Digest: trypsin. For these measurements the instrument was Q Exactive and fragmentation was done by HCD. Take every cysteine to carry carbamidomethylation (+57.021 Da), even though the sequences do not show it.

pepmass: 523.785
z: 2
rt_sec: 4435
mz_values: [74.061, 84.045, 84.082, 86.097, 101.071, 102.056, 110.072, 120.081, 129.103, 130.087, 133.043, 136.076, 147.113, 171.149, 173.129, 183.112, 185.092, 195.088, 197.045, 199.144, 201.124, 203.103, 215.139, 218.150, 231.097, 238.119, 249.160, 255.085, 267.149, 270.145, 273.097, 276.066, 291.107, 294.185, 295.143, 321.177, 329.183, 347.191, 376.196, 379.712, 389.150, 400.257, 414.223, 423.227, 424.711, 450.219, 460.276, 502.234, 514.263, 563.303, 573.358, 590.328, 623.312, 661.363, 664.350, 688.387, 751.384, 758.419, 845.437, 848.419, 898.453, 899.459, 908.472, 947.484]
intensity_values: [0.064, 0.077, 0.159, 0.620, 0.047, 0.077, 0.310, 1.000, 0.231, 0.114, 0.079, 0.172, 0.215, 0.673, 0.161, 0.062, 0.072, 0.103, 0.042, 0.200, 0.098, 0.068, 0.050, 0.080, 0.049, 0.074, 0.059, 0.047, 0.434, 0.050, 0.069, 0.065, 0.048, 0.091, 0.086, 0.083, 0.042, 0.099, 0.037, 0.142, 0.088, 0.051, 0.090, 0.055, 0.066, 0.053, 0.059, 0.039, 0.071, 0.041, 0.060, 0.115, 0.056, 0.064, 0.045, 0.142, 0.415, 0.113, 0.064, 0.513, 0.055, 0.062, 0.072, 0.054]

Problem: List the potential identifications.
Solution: VVCDLIEAK (prob. 99%)

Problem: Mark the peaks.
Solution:
m/z 84.045: immonium E-H2O
m/z 84.082: immonium K-NH3
m/z 86.097: immonium L/I
m/z 102.056: immonium E
m/z 129.103: y1-H2O
m/z 130.087: y1-NH3
m/z 133.043: immonium C(cam)
m/z 147.113: y1
m/z 171.149: a2
m/z 199.144: b2
m/z 201.124: y2-NH3
m/z 218.150: y2
m/z 329.183: y3-H2O
m/z 347.191: y3
m/z 389.150: int CDL
m/z 424.711: y7^2
m/z 460.276: y4
m/z 502.234: int CDLI
m/z 573.358: y5
m/z 688.387: y6
m/z 848.419: y7
m/z 947.484: y8
Probable second peptide in the scan: LSSPATLNSR, charge 2, m/z 523.29; its peaks: y3 376.196, y5 590.328, y6 661.363, y7 758.419